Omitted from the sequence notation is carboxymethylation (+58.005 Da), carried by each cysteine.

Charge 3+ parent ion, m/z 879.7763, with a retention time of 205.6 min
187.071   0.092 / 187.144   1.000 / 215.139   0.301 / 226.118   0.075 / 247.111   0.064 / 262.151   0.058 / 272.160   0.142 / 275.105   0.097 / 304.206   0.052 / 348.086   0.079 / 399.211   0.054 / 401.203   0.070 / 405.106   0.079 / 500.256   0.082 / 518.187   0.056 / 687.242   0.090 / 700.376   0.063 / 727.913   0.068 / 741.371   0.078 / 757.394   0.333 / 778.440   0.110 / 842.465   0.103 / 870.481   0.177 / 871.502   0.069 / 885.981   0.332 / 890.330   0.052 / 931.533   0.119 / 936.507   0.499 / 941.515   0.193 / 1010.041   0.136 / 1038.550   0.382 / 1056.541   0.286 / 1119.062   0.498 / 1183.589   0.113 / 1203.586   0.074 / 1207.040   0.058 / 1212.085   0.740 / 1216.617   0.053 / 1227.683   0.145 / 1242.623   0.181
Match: TLGECGFTSQTARPQAPATVGLAFR
How sure: 99%
Modifications: only the fixed ones; Calculated mass: 2636.3017 Da; Error: +2.0 ppm; Bonds covered: 12 of 24; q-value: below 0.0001; Precursor neutral mass: 2636.307 Da; Order taken from the database: T1-L2, A12-R13, P14-A16, P17-R25
Fragment matches: 931.533 (y_9+); 1227.683 (y_12+); 727.913 (y_14++); 778.440 (y_15++); 842.465 (y_16++); 885.981 (y_17++); 936.507 (y_18++); 1010.041 (y_19++); 1038.550 (y_20++); 1119.062 (y_21++); 1183.589 (y_22++); 1212.085 (y_23++); 215.139 (b_2+); 272.160 (b_3+); 401.203 (b_4+); 1203.586 (y_23-NH3++); 187.144 (a_2+); 187.071 (int(GE)); 226.118 (int(PQ)); 348.086 (int(GEC)); 405.106 (int(GECG))

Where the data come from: Species listed for the study: Callithrix jacchus and Mus musculus. Conditions of this sample: health: normal; time: adult; extract: postsynaptic density fraction. Protease: trypsin. Precursors were fragmented using HCD; instrument: Q Exactive HF-X.